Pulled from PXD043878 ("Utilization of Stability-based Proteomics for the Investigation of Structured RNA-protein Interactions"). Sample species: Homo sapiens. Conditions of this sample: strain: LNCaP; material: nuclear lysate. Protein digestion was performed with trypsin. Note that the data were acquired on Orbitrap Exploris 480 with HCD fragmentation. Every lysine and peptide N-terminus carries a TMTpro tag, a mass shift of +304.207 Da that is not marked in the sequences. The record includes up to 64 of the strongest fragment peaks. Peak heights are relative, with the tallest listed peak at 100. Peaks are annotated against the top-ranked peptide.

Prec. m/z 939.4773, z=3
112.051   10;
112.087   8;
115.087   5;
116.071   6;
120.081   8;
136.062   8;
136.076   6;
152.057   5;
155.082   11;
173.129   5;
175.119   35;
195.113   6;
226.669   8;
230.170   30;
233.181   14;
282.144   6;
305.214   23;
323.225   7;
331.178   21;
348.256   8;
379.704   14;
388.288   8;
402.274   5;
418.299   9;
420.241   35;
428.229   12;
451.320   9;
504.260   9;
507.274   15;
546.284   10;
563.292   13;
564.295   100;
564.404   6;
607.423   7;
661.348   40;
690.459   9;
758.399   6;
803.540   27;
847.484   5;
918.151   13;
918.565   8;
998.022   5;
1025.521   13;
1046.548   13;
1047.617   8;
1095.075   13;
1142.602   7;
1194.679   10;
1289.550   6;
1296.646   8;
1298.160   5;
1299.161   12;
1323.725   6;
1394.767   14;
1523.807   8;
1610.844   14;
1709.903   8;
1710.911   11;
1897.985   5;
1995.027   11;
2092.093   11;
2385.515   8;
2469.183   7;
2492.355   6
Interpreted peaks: y1 +R (175.12) | y2 +K (607.42) | b1 +D (420.24) | b2 +S (507.27) | b3 +G (564.30) | b4 +P (661.35) | b5 +P (758.40) | b9 (1142.60) | y3-CH4SO (690.46) | y4-CH4SO (803.54) | y5-CH4SO (918.57) | y6-CH4SO (1047.62) | y7-CH4SO (1194.68) | y8-CH4SO (1323.73) | y9-CH4SO (1394.77) | y10-CH4SO (1523.81) | y11-CH4SO (1610.84) | y12-CH4SO (1709.90) | y14-CH4SO (1897.99) | y15-CH4SO (1995.03) | y16-CH4SO (2092.09) | b3-H2O (546.28) | b8-H2O (1025.52) | precursor-CH4SO+++ (918.15) | int. PPS (282.14) | imm R-NH3 (112.09) | imm F (120.08) | cleaved tag (305.21) | y12-CH4SO iso1 (1710.91)
Top hit: DSGPPPSTVSEAEFEDIM(ox)KR
Probability correct: 0.90
Other contenders: none in contention
Mods: oxidation on M18 | Chemical formula: C109[13C]14H196N26[15N]4O42S | Mass error: -3.4 ppm | Matched intensity: 59% | Bonds covered: 8 of 19 | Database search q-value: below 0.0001 | Observed mass: 2815.410 Da